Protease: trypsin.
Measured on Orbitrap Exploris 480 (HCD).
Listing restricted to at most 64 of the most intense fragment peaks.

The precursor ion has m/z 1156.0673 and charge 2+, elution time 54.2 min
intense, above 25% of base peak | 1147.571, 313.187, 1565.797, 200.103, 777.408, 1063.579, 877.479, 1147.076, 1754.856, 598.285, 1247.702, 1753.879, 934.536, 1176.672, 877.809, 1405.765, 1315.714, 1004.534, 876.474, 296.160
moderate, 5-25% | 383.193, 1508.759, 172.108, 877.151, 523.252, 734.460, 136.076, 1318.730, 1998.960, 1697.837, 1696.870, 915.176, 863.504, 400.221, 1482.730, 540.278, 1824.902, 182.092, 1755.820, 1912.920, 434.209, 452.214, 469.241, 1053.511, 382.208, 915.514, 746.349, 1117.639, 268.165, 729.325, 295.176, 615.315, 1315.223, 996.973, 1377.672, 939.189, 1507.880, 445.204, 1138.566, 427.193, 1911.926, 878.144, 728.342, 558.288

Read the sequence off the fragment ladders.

The precursor ion (m/z 1156.0673, charge 2+) has a neutral mass of 2310.120 Da.

The y series is read from the C-terminus and starts from water plus a proton (19.018):
y ion 734.460: +715.442 = a stretch that the mass alone does not identify
y ion 863.504: +129.044 = E
y ion 934.536: +71.032 = A
y ion 1063.579: +129.043 = E
y ion 1176.672: +113.093 = L/I
y ion 1247.702: +71.030 = A
y ion 1318.730: +71.028 = A
y ion 1405.765: +87.035 = S
y ion 1508.759: +102.994 = C
y ion 1565.797: +57.038 = G
y ion 1753.879: +188.082 = a gap that could be S + T
y ion 1824.902: +71.023 = A
y ion 1911.926: +87.024 = S
y ion 1998.960: +87.034 = S
MH+ exceeds the last y ion by 312.17, corresponding to a stretch that the mass alone does not identify

b series, reading in from the N-terminus, initial value a proton (1.007):
b2 200.103: +199.096 = a gap that could be A + Q
b3 313.187: +113.084 = L/I
b4 400.221: +87.034 = S
b6 558.288: +158.067 = a gap that could be A + S, or G + T
b7 615.315: +57.027 = G
b8 746.349: +131.034 = M

Reading, N- to C-terminus: (199.096 Da)LSSAGMGCSAALEAE(715.442 Da) (unresolved stretches are given as masses). Mass does not tell L from I, so L stands for either.

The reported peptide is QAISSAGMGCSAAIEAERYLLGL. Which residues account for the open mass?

199.096 = QA (calculated 199.096)
715.442 = RYLLGL (calculated 715.438)
Peptide mass: 2310.135 Da (calculated).

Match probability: 90%
Assigned peaks: 1147.57 (precursor-NH3(2+)), 313.19 (b3), 1565.80 (y15), 200.10 (b2), 1063.58 (y9), 1147.08 (precursor-H2O(2+)), 598.29 (b7-NH3), 1247.70 (y11), 1753.88 (y17), 934.54 (y8), 1176.67 (y10), 1405.77 (y13), 296.16 (b3-NH3), 383.19 (b4-NH3), 1508.76 (y14), 172.11 (a2), 734.46 (y6), 136.08 (immonium Y), 1318.73 (y12), 1998.96 (y20), 1696.87 (y16), 863.50 (y7), 400.22 (b4), 540.28 (b6-H2O), 1824.90 (y18), 182.09 (b2-H2O), 1912.92 (y19 isotope), 469.24 (b5-H2O), 1053.51 (b21-NH3(2+)), 382.21 (b4-H2O), 746.35 (b8), 729.33 (b8-NH3), 295.18 (b3-H2O), 615.32 (b7), 996.97 (b20-NH3(2+)), 1911.93 (y19), 728.34 (b8-H2O), 558.29 (b6)